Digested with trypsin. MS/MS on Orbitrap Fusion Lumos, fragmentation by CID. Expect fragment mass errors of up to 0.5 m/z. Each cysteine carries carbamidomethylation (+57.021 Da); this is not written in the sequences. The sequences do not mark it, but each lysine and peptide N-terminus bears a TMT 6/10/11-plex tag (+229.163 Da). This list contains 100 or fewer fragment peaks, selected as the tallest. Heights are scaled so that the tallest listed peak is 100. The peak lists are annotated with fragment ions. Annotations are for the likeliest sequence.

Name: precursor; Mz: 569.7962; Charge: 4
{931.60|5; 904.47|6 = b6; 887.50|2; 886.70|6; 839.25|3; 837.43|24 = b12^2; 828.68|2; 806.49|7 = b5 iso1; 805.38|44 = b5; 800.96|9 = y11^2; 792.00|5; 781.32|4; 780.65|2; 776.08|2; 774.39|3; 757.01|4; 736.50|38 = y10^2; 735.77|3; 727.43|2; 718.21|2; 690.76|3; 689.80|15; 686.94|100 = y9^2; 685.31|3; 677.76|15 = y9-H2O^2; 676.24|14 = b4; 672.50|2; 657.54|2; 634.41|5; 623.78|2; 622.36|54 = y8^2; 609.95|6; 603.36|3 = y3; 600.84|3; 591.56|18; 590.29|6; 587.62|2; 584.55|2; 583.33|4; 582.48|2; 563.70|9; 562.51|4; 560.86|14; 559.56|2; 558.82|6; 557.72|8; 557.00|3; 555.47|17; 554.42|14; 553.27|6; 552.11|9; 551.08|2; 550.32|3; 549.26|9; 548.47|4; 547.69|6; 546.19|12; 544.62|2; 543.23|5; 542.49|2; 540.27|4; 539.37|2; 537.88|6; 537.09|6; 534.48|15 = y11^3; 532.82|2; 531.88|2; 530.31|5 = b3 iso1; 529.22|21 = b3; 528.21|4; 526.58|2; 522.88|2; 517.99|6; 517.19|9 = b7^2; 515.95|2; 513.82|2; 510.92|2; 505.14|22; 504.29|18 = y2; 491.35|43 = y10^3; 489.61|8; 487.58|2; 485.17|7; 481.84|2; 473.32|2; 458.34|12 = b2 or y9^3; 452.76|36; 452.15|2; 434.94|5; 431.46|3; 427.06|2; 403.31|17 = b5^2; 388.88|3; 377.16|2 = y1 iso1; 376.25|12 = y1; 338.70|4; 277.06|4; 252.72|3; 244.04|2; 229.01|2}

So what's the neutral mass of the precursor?
2275.156 Da = 4 × (m/z − 1.00728).

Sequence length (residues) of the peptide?
A total of 15 residues.

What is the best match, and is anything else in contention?
DIAFEVEDCDHIVQK, probability 99%

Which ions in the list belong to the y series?
y1, y2, y3, y8, y9, y10 and y11.

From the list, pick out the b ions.
b3, b4, b5, b6, b7 and b12.